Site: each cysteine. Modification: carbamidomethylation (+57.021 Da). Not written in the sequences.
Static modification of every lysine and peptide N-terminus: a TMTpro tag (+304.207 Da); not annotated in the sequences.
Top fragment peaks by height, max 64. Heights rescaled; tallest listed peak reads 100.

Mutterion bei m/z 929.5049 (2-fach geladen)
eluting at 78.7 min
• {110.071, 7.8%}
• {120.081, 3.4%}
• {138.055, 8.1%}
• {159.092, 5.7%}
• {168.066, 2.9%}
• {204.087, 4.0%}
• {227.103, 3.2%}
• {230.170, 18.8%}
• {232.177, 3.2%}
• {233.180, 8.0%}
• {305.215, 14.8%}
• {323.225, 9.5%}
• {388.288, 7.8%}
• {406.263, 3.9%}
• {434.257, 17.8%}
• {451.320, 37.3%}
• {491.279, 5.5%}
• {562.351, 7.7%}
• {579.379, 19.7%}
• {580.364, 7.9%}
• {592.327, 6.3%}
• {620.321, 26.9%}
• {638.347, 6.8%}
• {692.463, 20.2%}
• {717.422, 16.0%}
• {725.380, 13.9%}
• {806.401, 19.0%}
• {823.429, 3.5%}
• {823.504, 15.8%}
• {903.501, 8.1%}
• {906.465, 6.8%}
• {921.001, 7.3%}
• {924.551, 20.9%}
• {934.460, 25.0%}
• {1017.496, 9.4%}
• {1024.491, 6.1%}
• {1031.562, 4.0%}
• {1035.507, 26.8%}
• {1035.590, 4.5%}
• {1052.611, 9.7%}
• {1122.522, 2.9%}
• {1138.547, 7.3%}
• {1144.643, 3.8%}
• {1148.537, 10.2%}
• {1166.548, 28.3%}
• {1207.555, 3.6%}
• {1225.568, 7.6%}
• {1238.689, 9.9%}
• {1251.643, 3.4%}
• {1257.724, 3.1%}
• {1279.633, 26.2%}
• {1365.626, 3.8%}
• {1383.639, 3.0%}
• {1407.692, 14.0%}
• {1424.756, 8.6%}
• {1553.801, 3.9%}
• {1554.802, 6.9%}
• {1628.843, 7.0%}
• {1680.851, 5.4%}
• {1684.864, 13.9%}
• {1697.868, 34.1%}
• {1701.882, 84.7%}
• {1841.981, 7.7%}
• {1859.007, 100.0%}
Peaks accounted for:
ion	m/z
y1+	451.32
b7+	1166.55
b3+	620.32
b6+	1035.51
b8+	1279.63
b5+	934.46
y5+	924.55
y3+	692.46
y2+	579.38
b4+	806.40
b1+	434.26
y4+	823.50
cleaved tag	305.22
b9+	1407.69
b7-H2O+	1148.54
y7+	1238.69
y6+	1052.61
b6-H2O+	1017.50
y9+	1424.76
y2-NH3+	562.35
precursor-NH3++	921.00
a7+	1138.55
a5+	906.47
a3+	592.33
imm W	159.09
b2+	491.28
y6-NH3+	1035.59
a1+	406.26
a8+	1251.64
Proposed peptide: EGEWQTMIQK
Confidence: very high
Precursor error: +0.0 ppm; Explained intensity: 49%; Precursor neutral mass: 1856.995 Da; Order not shown by the fragments: none

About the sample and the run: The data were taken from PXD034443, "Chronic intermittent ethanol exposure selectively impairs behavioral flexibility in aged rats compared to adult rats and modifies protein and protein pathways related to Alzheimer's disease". Origin (species): Rattus norvegicus. Digested with trypsin. The instrument in this experiment was Q Exactive HF.